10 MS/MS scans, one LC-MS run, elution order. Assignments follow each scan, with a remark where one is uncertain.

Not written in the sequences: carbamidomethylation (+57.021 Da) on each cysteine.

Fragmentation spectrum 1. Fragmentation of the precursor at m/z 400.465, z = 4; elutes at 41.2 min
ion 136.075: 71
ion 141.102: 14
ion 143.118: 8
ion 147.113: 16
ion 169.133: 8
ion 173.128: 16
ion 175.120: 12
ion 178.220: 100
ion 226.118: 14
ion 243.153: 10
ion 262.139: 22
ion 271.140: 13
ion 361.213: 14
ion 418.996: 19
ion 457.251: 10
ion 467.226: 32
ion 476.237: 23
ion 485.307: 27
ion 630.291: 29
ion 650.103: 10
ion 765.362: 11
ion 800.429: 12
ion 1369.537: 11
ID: LK[GG]EDKAPQVDVDK [45%]; alternatively LKEDK[GG]APQVDVDK [45%]
Labelled peaks for the leading candidate: 147.113 [y_1], 262.139 [y_2], 361.213 [y_3], 476.237 [y_4], 800.429 [y_7]

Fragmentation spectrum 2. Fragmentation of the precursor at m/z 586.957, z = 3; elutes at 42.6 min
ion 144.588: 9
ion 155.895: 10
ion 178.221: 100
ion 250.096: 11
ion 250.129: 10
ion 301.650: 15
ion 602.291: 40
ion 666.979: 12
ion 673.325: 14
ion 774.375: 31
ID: QGK[GG]INQMATAPDSQR [60%]
Labelled peaks: 301.650 [y_5++], 602.291 [y_5], 673.325 [y_6], 774.375 [y_7]

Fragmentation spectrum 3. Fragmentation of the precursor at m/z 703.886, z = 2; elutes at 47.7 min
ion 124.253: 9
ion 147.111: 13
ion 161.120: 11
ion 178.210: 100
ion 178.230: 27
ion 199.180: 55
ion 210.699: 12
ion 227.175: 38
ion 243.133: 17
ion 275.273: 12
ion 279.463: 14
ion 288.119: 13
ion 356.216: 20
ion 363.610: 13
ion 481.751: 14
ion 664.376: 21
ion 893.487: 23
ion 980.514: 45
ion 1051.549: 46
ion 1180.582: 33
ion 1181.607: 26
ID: LLEASTQFQK[GG]K [95%]
Explained intensity: 60%
Bonds covered: 6 of 10
Residues the ladder does not order: T6-Q7, F8-K10
Labelled peaks: 147.111 [y_1], 199.180 [a_2], 227.175 [b_2], 243.133 [LE internal], 288.119 [EAS internal], 356.216 [b_3], 481.751 [y_7-H2O++], 664.376 [y_4], 893.487 [y_6], 980.514 [y_7], 1051.549 [y_8], 1180.582 [y_9]

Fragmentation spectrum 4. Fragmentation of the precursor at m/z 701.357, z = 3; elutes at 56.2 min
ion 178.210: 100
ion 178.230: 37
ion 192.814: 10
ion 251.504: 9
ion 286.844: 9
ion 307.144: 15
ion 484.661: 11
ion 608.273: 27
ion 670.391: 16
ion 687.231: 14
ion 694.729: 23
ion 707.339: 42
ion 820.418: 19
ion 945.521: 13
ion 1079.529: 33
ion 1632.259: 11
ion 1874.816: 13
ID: TPTK[GG]PSSLNNQLVSVDCK [60%]
Labelled peaks: 307.144 [y_2], 608.273 [y_5], 707.339 [y_6], 820.418 [y_7]

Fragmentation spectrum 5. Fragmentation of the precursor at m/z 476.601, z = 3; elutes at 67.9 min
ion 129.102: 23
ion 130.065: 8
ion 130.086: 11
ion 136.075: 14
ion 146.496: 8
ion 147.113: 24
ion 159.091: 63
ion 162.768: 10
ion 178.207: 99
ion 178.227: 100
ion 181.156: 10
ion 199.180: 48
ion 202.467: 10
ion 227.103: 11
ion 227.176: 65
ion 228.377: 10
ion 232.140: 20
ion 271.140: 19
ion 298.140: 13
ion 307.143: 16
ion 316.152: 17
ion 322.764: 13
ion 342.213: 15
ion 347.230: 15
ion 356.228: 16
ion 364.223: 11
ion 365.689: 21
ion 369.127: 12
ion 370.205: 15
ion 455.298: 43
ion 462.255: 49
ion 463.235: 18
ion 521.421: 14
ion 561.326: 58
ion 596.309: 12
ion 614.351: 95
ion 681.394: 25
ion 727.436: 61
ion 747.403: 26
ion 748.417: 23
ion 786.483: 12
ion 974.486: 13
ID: LK[GG]VPEWVDTVK [99%]
Explained intensity: 35%
Bonds covered: 7 of 10
Residues the ladder does not order: L1-K2, P4-E5, T9-V10
Labelled peaks: 129.102 [y_1-H2O], 130.086 [y_1-NH3], 147.113 [y_1], 159.091 [W immonium], 298.140 [VDT-H2O internal], 316.152 [VDT internal], 347.230 [y_3], 356.228 [b_2], 365.689 [y_6-NH3++], 455.298 [b_3], 462.255 [y_4], 561.326 [y_5], 681.394 [b_5], 747.403 [y_6]

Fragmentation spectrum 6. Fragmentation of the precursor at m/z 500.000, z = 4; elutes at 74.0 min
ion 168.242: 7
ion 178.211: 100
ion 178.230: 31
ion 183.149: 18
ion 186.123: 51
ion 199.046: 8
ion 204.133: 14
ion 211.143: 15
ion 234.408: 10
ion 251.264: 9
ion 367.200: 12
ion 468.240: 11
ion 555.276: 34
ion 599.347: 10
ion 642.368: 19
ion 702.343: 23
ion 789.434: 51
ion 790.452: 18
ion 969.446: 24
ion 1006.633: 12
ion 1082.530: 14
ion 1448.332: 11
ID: NVTK[GG]DHIMEIFSTYGK [90%]
Explained intensity: 29%
Bonds covered: 5 of 15
Residues the ladder does not order: N1-I10, G15-K16
Labelled peaks: 186.123 [a_2], 204.133 [y_2], 367.200 [y_3], 468.240 [y_4], 555.276 [y_5], 702.343 [y_6]

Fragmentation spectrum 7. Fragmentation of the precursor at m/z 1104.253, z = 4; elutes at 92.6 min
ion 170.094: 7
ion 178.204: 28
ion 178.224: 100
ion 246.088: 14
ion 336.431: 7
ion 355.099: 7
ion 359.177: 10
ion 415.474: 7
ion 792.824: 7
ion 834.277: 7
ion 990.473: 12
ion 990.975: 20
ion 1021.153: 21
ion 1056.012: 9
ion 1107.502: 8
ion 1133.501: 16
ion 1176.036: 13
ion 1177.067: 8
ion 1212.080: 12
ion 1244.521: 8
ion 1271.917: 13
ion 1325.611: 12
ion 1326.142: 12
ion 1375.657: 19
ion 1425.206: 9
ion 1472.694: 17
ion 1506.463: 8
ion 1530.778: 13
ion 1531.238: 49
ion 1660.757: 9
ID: NMIENSMFEEEPDVVDLAK[GG]EPCLHPLEPDEVEYEPR [60%]
Labelled peaks: 246.088 [b_2], 359.177 [b_3], 990.473 [y_16++], 990.975 [y_16++ iso1], 1133.501 [y_9], 1176.036 [y_18++], 1244.521 [y_10-H2O], 1325.611 [y_21++], 1375.657 [y_11], 1472.694 [y_12]

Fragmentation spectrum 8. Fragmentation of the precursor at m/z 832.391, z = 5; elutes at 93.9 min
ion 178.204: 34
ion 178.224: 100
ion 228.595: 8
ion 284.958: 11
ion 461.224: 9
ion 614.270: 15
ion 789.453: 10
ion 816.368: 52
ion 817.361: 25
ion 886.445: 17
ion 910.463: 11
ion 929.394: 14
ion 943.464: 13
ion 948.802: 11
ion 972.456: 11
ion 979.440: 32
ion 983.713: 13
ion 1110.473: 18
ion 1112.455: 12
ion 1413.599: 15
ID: MPPPQAFTCNTADAPSKDIFVK[GG]LTTMAMYPEDHYR [30%]; alternatively MPPPQAFTCNTADAPSK[GG]DIFVKLTTMAMYPEDHYR [30%]
Labelled peaks for the leading candidate: 816.368 [y_6], 979.440 [y_7], 1110.473 [y_8], 1413.599 [y_11]

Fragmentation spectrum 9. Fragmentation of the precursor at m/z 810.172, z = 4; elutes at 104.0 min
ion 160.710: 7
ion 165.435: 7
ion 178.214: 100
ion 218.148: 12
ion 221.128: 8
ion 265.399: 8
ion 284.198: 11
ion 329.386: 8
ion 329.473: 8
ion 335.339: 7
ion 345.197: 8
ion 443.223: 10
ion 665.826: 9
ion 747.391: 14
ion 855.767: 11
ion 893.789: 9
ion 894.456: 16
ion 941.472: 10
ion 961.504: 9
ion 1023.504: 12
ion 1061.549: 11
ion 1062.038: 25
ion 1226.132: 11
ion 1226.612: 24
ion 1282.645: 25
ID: AATFGLILDDVSLTHLTFGK[GG]EFTEAVEAK [90%]
Explained intensity: 29%
Bonds covered: 7 of 28
Residues the ladder does not order: A1-I7, L8-V11, S12-L13, T14-K20, T23-E27, A28-K29
Labelled peaks: 218.148 [y_2], 284.198 [GLI internal], 747.391 [y_7], 894.456 [y_8], 961.504 [y_16++], 1023.504 [y_9], 1061.549 [y_18++], 1282.645 [y_22++]

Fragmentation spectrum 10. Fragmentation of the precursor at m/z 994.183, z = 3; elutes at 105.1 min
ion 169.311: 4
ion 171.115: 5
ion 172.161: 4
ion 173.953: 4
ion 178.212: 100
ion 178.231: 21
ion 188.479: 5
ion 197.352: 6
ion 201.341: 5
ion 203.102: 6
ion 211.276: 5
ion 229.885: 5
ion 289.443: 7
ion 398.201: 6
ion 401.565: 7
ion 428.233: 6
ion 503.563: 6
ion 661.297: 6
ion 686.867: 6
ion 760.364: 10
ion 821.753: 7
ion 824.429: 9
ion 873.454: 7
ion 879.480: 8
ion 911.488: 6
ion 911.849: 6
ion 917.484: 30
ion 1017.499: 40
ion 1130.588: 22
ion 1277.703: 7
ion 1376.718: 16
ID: TEPTAQQNLALQLAEK[GG]LGSLVENNER [60%]
Labelled peaks: 203.102 [a_2], 661.297 [y_5], 686.867 [y_11++], 760.364 [y_6], 873.454 [y_7], 917.484 [b_16-NH3++], 1017.499 [y_9], 1130.588 [y_10]

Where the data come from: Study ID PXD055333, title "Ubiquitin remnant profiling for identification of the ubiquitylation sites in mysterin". This sample is of Homo sapiens origin. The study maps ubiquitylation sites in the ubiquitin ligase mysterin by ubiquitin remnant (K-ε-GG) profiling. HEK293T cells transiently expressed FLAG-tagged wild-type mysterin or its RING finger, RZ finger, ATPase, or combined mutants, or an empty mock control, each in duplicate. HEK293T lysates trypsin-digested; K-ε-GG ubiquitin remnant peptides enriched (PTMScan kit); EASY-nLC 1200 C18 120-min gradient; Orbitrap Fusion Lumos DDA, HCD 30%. Conditions of this sample: strain: HEK293T; material: cells; extract: K-ε-GG ubiquitin remnant peptide enrichment. Enzyme used for proteolysis: trypsin. Instrument: Orbitrap Fusion Lumos (fragmentation by HCD).